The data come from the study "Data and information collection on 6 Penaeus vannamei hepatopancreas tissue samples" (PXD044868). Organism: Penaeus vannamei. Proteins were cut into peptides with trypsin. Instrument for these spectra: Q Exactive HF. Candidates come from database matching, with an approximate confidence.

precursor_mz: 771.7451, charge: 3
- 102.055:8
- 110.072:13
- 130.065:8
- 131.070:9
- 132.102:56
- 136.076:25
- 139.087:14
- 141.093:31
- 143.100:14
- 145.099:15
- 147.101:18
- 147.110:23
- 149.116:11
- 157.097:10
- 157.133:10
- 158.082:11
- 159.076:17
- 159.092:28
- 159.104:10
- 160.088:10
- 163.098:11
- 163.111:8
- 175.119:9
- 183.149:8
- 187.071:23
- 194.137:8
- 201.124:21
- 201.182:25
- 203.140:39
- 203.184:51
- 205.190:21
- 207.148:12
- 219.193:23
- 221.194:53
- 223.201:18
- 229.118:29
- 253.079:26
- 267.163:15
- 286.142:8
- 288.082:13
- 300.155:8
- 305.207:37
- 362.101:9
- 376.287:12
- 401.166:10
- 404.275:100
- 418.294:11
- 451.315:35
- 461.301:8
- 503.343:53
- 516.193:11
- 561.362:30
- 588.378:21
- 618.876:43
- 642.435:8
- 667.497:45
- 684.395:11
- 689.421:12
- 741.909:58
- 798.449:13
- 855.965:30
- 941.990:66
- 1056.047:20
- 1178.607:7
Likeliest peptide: (+304.21)-VVWK(+304.21)DMDLDGDLDAL
Assignment confidence: 0.99
Could also be: n/a
PTMs: an iTRAQ 8-plex tag on the N-terminus and an iTRAQ 8-plex tag on K4
Formula: C89[13C]14H165N23[15N]2O32S
Theoretical neutral mass: 2312.2184 Da
Explained intensity: 51%
Cleavages seen: 12 of 14
Protein match: VCBS repeat-containing protein (C7M84_000902, A0A423TV81)
Position in protein: 122-136
Taxon: Penaeus vannamei
Precursor neutral mass: 2312.213 Da
Specificity: one end was not made by the enzyme
Identified fragments: {"132.102": "y1", "159.076": "int(DA-CO)", "159.092": "W immonium", "187.071": "int(DA)", "203.140": "y2", "229.118": "int(DL)", "288.082": "int(DGD)", "300.155": "y3-H2O", "305.207": "intact tag", "362.101": "int(DMD)", "376.287": "a1", "401.166": "int(DLDG)", "404.275": "b1", "503.343": "b2", "561.362": "b4^2", "618.876": "b5^2", "684.395": "b6^2", "689.421": "b3", "741.909": "b7^2", "798.449": "b8^2", "855.965": "b9^2", "941.990": "b11^2", "1056.047": "b13^2"}